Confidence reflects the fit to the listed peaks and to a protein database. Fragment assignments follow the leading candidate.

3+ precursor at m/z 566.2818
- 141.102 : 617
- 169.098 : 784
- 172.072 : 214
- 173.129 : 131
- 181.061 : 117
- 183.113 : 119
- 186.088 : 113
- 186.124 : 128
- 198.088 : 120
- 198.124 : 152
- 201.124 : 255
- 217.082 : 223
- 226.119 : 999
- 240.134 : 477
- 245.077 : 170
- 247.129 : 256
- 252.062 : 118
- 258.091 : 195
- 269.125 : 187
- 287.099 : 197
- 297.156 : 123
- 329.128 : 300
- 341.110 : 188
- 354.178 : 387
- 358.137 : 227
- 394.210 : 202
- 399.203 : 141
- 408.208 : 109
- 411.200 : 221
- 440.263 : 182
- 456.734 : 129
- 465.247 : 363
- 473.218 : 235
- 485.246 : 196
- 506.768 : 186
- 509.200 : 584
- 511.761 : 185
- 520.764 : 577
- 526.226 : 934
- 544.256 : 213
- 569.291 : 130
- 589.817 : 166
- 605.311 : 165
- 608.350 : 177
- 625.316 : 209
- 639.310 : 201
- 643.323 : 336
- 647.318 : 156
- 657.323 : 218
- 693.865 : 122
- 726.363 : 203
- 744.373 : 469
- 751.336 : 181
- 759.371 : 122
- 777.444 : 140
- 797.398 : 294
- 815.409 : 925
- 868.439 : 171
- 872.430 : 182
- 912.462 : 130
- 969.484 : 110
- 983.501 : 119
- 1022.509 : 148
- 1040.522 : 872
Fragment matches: 141.102: a2 | 169.098: b2 | 172.072: int NG | 173.129: int VT-CO | 183.113: int VT-H2O | 186.088: int AN | 198.124: int PQ-CO | 201.124: int VT | 226.119: int PQ | 240.134: int PAA | 247.129: y2 | 258.091: int PC(cam) | 287.099: int NGD | 297.156: int APQ | 329.128: b3 | 354.178: int PAAN | 358.137: int ANGD | 394.210: int APQP | 399.203: b8-H2O^2 | 408.208: b8^2 | 411.200: int PAANG | 456.734: b9^2 | 465.247: int PQPAA | 473.218: int PC(cam)SK | 511.761: b10-H2O^2 | 520.764: b10^2 | 526.226: int PAANGD | 544.256: b5 | 569.291: b11^2 | 625.316: b6-H2O | 639.310: y7-H2O | 643.323: b6 | 657.323: y7 | 726.363: b7-H2O | 744.373: b7 | 797.398: b8-H2O | 815.409: b8 | 912.462: b9 | 1022.509: b10-H2O | 1040.522: b10
Putative peptide: APC(cam)SKVTAPQPAANGDL - 99%
Modified residues: carbamidomethylation on C3
Elemental formula: C71H117N21O25S
Precursor error: -0.9 ppm
Share of listed intensity explained: 76%
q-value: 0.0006
Source protein: Calcium-transporting ATPase type 2C member 1 (Atp2c1, Q80XR2)
Position in protein: 193-209
Species: Mus musculus
Measured neutral mass: 1695.824 Da

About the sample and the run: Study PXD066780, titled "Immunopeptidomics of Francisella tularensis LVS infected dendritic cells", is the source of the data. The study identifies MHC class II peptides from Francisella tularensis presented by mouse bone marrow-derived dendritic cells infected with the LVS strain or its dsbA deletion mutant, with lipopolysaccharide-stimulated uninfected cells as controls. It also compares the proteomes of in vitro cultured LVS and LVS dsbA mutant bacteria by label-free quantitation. No protease was added before measurement. Run on Q Exactive.